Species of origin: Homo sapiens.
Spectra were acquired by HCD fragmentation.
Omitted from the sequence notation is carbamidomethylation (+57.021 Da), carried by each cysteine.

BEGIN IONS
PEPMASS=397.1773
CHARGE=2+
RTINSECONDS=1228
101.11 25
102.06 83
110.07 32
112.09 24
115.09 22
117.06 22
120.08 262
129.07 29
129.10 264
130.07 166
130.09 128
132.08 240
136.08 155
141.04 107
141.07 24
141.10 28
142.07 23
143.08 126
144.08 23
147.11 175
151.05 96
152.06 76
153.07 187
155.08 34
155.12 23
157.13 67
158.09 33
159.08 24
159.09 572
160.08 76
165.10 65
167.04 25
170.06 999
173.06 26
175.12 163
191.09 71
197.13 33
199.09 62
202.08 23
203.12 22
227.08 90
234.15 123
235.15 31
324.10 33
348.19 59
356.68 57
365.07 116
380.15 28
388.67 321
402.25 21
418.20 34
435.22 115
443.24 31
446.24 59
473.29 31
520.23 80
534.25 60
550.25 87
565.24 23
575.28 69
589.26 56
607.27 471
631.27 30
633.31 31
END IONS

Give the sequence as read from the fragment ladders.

Precursor m/z = 397.1773, charge = 2+, neutral mass = 792.340 Da.

y ladder (C-terminus first), start = water + proton (19.018):
y1 147.11: +128.09 = K
y2 234.15: +87.04 = S
y3 348.19: +114.04 = N
y4 435.22: +87.03 = S
y5 550.25: +115.03 = D
y6 607.27: +57.02 = G
What is left from the last y ion to MH+: 186.08 = W

The peptide comes out as WGDSNSK, calculated mass 792.340 Da.

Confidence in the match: 99%
What each peak is: {"147.11": "y1 +K", "234.15": "y2 +S", "348.19": "y3 +N", "435.22": "y4 +S", "550.25": "y5 +D", "607.27": "y6 +G", "129.10": "y1-H2O", "130.09": "y1-NH3", "418.20": "y4-NH3", "589.26": "y6-H2O", "388.67": "prec-NH3²⁺", "101.11": "immonium K", "159.09": "immonium W"}